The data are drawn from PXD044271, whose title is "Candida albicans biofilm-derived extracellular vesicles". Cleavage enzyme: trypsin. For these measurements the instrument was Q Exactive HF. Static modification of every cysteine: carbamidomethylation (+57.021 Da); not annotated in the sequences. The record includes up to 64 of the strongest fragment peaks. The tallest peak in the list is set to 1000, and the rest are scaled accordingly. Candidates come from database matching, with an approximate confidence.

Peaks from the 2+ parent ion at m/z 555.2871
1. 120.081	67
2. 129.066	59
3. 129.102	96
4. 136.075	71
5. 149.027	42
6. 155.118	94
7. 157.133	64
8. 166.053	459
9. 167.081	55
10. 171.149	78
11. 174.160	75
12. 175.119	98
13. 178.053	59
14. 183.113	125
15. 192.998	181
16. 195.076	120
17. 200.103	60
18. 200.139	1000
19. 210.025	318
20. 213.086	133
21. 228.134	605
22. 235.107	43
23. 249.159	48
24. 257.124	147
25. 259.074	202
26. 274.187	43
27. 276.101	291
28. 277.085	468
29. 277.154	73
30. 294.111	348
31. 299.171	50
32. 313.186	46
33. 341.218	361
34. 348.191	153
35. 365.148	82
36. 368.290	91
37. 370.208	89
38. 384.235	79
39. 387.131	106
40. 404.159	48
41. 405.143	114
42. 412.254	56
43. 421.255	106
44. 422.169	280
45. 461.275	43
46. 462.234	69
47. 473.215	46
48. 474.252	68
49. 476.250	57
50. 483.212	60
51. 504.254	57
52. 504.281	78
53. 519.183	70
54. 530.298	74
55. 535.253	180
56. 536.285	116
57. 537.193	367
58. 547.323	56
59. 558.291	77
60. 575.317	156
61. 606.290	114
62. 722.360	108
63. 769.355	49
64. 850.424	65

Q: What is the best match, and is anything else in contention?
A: NILYAIGAQM[Oxidation], 0.99

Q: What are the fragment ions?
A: 129.066 GA internal, 136.075 imm. Y, 166.053 y1, 200.103 AQ internal, 200.139 a2, 228.134 b2, 235.107 YA internal, 249.159 LY-CO internal, 257.124 GAQ internal, 276.101 y2-H2O, 277.085 y2-NH3, 277.154 LY internal, 294.111 y2, 313.186 AIGA internal, 341.218 b3, 348.191 LYA internal, 365.148 y3, 370.208 IGAQ internal, 404.159 y4-H2O, 405.143 y4-NH3, 422.169 y4, 461.275 ILYA internal, 504.281 b4, 535.253 y5, 547.323 a5, 558.291 b5-NH3, 575.317 b5, 606.290 y6, 769.355 y7

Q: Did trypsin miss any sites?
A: Zero.

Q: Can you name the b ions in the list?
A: b2, b3, b4 and b5.